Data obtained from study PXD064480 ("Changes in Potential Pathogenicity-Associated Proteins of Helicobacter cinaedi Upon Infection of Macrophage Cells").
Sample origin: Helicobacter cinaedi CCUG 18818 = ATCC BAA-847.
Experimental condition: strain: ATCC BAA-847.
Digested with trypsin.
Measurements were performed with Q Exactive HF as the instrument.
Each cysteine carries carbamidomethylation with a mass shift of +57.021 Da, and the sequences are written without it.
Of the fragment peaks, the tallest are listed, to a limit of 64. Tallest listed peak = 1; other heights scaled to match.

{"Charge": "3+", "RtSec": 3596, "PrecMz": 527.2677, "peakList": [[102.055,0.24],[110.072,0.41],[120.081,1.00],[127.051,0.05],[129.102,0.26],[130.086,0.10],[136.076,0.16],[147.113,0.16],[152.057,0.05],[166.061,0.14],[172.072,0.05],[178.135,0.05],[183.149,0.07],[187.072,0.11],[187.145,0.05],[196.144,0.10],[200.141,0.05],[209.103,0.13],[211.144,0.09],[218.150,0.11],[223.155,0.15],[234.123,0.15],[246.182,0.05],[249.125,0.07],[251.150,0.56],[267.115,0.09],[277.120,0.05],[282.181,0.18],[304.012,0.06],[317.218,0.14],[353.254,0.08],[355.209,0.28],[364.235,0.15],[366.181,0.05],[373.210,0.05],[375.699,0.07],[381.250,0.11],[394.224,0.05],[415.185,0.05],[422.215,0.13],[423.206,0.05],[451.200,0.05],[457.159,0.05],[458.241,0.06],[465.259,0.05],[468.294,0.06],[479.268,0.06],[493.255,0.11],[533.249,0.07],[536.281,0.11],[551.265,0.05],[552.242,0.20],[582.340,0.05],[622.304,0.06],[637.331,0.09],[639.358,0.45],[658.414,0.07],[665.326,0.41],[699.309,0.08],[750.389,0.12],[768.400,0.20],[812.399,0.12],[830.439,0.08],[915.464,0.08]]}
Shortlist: {"LHIDGEFEGNIHAK": "99%"}
PTMs: none
Elemental formula: C70H106N20O22
Explained intensity: 70%
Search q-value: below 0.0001
From protein: Polymer-forming cytoskeletal family protein (HCBAA847_1383, A0AAI8MN37)
Position in protein: 41-54
Organism: Helicobacter cinaedi
Measured neutral mass: 1578.781 Da
Stretches of unproven order: L1-H2
Peak labels: 147.113 y1+ +K; 218.150 y2+ +A; 355.209 y3+ +H; 468.294 y4+ +I; 582.340 y5+ +N; 639.358 y6+ +G; 768.400 y7+ +E; 915.464 y8+ +F; 458.241 y8++; 551.265 y10++ +GE; 251.150 b2+ +LH; 364.235 b3+ +I; 479.268 b4+ +D; 536.281 b5+ +G; 665.326 b6+ +E; 812.399 b7+ +F; 129.102 y1-H2O+; 130.086 y1-NH3+; 200.141 y2-H2O+; 750.389 y7-H2O+; 375.699 y7-H2O++; 223.155 a2+; 637.331 a6+; 172.072 int GN; 187.072 int GE; 209.103 int HA; 249.125 int EF-CO; 277.120 int EF; 415.185 int IDGE; 422.215 int GNIH; 102.055 Imm-E; 110.072 Imm-H; 120.081 Imm-F